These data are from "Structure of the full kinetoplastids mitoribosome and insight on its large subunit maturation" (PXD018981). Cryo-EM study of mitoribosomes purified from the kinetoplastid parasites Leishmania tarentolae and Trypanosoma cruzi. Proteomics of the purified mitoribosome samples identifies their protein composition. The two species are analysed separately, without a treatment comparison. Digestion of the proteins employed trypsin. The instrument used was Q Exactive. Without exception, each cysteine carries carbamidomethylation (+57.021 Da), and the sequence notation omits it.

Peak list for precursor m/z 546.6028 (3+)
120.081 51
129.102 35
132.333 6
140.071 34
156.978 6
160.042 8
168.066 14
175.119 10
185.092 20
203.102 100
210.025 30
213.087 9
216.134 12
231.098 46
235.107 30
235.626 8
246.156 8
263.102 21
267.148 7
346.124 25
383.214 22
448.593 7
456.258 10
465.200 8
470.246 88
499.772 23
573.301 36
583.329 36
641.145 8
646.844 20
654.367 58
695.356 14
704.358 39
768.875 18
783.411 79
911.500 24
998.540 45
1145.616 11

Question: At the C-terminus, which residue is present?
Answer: The residue is arginine (R).

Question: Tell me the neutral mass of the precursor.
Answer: It is 1636.787 Da, since (m/z − 1.00728) × 3 gives that value.

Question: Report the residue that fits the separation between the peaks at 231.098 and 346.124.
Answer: Peak-to-peak difference 115.026; matches aspartate (D), residue mass 115.027.

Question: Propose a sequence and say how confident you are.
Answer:
1) TEDFFSKEAISHAR 0.99

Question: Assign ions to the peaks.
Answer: y1 +R = 175.119, y2 +A = 246.156, y3 +H = 383.214, y4 +S = 470.246, y4 2+ = 235.626, y5 +I = 583.329, y6 +A = 654.367, y7 +E = 783.411, y8 +K = 911.500, y8 2+ = 456.258, y9 +S = 998.540, y9 2+ = 499.772, y10 +F = 1145.616, y10 2+ = 573.301, y11 2+ +F = 646.844, y12 2+ +D = 704.358, y13 2+ +E = 768.875, b2 +TE = 231.098, b3 +D = 346.124, y12-H2O 2+ = 695.356, b2-H2O = 213.087, a2 = 203.102, SK internal = 216.134, FS internal = 235.107, DF internal = 263.102, immonium F = 120.081

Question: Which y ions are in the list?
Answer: y1, y2, y3, y4, y5, y6, y7, y8, y9, y10, y11, y12 and y13.

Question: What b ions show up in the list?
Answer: b2 and b3.

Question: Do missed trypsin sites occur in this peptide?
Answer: 1, located after K7.